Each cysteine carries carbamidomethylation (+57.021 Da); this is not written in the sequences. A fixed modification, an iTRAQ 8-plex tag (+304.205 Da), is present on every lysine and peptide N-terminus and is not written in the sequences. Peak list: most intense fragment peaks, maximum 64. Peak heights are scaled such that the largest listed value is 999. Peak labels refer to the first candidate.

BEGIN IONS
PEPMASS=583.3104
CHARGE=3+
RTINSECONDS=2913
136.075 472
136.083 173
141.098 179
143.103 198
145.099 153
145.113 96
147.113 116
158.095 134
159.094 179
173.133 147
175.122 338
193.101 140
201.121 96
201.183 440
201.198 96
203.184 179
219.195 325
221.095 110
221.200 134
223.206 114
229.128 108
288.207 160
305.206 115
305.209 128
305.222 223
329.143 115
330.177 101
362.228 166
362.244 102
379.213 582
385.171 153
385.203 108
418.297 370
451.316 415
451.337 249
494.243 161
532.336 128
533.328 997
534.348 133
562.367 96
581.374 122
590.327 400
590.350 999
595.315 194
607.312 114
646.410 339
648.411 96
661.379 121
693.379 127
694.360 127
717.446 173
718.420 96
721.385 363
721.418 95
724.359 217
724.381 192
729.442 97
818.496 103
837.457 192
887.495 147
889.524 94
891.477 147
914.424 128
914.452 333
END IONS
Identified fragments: y1 175.122; y3 379.213; y4 494.243; y5 607.312; y6 694.360; y8 914.424; b1 362.228; b3 590.350; b4 721.385; b6 891.477; y1-NH3 158.095; imm Y 136.075
Top hit: GLDMLGYSLN[Deamidated]GFR
Est. probability: 99%
Molecular formula: C71[13C]7H122N19[15N]O23S
Monoisotopic mass: 1746.8918 Da
Explained intensity: 28%
Bond coverage: 10 of 12
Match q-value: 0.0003
Measured neutral mass: 1746.909 Da
Residues the ladder does not order: L2-D3, G11-F12

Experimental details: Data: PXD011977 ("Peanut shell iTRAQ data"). Material from Arachis hypogaea was analysed. Peptides were produced with trypsin as the protease. These spectra were measured on TripleTOF 5600.